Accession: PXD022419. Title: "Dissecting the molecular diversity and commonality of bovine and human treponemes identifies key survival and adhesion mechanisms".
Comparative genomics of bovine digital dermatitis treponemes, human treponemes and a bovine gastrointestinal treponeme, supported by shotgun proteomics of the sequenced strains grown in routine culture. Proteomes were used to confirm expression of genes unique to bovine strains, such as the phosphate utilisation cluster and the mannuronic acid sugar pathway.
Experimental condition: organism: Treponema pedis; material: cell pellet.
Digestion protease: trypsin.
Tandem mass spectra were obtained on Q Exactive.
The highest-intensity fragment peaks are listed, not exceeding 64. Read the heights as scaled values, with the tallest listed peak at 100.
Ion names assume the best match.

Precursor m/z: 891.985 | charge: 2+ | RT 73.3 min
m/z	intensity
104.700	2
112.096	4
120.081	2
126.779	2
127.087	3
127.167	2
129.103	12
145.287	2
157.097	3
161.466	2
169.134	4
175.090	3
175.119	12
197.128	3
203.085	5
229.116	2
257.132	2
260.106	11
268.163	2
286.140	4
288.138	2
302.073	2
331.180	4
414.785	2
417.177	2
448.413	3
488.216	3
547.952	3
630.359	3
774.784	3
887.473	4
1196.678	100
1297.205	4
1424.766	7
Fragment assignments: y1 +R at 175.119, y6 at 630.359, y8 +AW at 887.473, y11 +PVL at 1196.678, b2 +AM at 203.085, b3 +G at 260.106, b5 +VE at 488.216, a2 at 175.090, int GV-CO at 129.103, int GV at 157.097, int VP-CO at 169.134, int VP at 197.128, int VE at 229.116, int GVE at 286.140, int MGV at 288.138
Best hit: AMGVEVPVLAWGIGIDR
Match confidence: leaning
Competing matches: AMGIDVPVLAWGIGIDR (doubtful)
More than one sequence is compatible with the scan.